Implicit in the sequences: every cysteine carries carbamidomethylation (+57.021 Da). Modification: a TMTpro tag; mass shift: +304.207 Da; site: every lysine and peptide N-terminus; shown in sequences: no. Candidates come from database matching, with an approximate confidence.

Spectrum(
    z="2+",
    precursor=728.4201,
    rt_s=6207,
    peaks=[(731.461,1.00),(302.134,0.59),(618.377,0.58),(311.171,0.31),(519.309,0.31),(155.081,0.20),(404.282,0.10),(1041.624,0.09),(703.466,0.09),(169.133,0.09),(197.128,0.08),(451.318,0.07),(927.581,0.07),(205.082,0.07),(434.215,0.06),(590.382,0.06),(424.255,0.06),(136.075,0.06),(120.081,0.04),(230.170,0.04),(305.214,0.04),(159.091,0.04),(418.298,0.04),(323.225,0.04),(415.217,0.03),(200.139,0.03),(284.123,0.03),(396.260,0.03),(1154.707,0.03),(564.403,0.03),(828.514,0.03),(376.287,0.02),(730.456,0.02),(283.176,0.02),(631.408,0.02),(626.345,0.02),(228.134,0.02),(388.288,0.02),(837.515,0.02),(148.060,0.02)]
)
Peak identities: 148.06 -> y1, 155.08 -> internal PG, 169.13 -> internal PV-CO, 197.13 -> internal PV, 200.14 -> internal NL-CO, 205.08 -> y2, 228.13 -> internal NL, 284.12 -> y3-H2O, 302.13 -> y3, 305.21 -> whole tag, 311.17 -> internal PVN, 376.29 -> a1, 404.28 -> b1, 415.22 -> y4, 424.26 -> internal IPVN, 519.31 -> b2, 590.38 -> a3, 618.38 -> b3, 703.47 -> a4, 731.46 -> b4, 828.51 -> b5, 927.58 -> b6, 1041.62 -> b7, 1154.71 -> b8
Rank 1: VDVIPVNLPGE
How sure: 0.99
Formula: C60[13C]7H111N13[15N]2O20
Theoretical neutral mass: 1454.8305 Da
Mass error: -3.4 ppm
Intensity explained: 87%
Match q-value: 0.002
Protein match: Fibronectin (FN1, P02751)
Species: Homo sapiens
Measured neutral mass: 1454.826 Da
Cleavage: one end was not made by the enzyme
Residues whose order the peaks leave open: none

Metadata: Sampled organism(s): Homo sapiens. Protein cleavage by trypsin. MS instrument: Orbitrap Exploris 480 | fragmentation: HCD.